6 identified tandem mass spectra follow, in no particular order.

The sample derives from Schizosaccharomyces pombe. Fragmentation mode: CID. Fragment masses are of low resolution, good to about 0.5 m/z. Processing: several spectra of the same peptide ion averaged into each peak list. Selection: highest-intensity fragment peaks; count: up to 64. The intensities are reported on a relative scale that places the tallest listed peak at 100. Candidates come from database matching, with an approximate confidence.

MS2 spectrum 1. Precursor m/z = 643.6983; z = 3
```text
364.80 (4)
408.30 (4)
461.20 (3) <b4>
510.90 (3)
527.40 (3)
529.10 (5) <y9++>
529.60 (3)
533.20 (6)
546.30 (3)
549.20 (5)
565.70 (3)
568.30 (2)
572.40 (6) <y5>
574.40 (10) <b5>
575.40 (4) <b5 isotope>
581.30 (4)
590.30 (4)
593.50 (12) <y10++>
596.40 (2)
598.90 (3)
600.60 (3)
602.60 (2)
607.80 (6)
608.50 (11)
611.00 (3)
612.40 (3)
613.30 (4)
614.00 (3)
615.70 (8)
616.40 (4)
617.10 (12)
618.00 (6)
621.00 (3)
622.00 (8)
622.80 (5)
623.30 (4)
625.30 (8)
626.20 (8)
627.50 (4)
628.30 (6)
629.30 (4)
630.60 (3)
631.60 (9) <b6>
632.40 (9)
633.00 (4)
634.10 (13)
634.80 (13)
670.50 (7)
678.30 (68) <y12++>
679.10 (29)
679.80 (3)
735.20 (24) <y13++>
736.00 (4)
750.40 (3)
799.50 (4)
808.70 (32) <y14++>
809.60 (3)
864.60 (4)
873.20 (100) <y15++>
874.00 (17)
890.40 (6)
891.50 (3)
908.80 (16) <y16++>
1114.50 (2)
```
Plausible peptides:
  LAEFLGLEQLSRPQTVK (0.99)

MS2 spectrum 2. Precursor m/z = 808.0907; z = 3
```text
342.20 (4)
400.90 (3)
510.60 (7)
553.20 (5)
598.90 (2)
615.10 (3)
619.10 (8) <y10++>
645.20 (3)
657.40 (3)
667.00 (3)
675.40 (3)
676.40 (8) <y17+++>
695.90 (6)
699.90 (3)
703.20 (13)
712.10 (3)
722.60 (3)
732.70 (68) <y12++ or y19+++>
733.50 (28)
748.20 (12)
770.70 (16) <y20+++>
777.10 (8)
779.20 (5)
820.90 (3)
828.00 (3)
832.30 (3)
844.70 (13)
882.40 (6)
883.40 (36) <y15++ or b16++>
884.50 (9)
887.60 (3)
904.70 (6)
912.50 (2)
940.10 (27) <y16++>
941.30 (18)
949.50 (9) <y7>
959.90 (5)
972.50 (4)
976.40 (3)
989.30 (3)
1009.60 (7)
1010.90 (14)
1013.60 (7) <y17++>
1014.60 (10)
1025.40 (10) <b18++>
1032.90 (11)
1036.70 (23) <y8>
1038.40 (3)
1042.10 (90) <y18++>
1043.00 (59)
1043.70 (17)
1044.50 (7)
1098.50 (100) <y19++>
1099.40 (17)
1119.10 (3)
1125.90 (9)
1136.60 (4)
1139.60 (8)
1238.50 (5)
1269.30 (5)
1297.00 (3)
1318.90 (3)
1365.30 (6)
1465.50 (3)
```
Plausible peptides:
  LLLGM[+15.9949]LDADVETVSEYFHLLK (0.99)

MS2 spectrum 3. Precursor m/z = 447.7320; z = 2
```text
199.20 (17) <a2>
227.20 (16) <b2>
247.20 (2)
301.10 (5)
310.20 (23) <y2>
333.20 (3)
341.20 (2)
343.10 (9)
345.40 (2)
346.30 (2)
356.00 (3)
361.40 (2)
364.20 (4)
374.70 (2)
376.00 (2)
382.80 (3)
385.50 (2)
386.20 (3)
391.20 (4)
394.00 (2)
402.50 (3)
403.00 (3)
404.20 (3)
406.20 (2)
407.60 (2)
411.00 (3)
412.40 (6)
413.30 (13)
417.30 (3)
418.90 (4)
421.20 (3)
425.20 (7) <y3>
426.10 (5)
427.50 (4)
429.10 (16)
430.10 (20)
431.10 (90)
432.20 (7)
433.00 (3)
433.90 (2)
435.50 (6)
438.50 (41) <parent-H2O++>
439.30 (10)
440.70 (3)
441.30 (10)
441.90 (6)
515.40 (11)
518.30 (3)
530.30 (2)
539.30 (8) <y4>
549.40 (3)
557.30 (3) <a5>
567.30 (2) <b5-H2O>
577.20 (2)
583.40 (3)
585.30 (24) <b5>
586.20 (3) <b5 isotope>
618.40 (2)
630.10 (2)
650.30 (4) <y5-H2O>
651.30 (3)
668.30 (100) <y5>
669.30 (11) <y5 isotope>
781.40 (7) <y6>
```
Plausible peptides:
  LLENDYK (0.99)

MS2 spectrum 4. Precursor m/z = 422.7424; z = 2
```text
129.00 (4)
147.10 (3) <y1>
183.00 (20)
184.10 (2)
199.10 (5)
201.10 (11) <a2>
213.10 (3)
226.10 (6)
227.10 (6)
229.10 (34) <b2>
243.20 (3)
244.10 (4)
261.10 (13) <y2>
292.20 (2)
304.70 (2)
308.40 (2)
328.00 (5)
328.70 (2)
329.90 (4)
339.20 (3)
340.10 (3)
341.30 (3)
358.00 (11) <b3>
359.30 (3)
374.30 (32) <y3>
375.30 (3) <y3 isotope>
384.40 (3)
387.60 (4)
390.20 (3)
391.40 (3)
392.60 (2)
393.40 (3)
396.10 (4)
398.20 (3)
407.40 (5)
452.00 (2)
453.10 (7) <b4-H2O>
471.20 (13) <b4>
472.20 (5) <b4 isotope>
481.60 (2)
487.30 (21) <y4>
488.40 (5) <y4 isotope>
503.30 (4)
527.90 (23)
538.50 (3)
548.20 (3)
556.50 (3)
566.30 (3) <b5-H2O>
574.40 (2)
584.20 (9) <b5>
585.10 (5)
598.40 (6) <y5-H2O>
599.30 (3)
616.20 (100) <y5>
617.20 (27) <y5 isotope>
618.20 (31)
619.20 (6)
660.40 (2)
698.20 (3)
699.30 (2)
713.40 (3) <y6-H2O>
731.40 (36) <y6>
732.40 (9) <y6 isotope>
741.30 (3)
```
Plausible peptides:
  LDELLNK (0.99)

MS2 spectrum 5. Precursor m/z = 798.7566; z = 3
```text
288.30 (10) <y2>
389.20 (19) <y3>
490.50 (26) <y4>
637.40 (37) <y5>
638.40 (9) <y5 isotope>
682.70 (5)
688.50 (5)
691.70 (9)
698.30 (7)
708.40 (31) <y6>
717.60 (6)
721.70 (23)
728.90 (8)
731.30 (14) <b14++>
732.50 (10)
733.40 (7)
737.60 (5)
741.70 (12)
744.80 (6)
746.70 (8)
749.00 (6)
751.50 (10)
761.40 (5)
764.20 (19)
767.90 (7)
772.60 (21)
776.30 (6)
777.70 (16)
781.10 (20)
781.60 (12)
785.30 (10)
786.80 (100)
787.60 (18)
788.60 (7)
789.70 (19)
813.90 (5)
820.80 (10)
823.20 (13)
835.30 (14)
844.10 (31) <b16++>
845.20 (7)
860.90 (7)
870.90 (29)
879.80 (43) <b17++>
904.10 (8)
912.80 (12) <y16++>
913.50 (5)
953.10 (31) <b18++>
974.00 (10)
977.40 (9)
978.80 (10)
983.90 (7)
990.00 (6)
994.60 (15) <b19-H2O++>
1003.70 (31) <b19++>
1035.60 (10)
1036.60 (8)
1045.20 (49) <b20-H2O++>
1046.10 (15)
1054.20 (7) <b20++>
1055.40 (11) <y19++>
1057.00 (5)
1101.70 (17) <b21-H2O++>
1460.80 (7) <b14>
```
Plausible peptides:
  ITAPTSPYAATQEELLAFTTIR (0.90)

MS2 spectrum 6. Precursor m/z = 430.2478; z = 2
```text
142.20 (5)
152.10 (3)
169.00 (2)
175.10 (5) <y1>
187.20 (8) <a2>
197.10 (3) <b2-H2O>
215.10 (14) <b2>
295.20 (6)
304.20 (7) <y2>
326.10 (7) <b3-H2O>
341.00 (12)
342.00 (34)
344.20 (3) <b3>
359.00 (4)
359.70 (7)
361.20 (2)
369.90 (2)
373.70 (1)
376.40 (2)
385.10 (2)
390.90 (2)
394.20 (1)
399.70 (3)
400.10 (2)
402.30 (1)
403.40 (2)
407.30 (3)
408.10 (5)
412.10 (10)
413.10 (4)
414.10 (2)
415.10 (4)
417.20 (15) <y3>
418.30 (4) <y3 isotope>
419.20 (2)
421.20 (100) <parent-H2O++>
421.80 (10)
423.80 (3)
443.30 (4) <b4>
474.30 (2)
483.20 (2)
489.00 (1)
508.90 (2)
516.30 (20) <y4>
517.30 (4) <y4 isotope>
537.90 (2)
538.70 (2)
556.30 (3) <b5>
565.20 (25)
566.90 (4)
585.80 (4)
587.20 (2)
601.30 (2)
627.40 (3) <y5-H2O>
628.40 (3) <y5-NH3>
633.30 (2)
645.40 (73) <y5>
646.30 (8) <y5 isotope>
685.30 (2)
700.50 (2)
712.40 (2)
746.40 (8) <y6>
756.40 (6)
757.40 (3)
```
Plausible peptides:
  LTEVLER (0.99)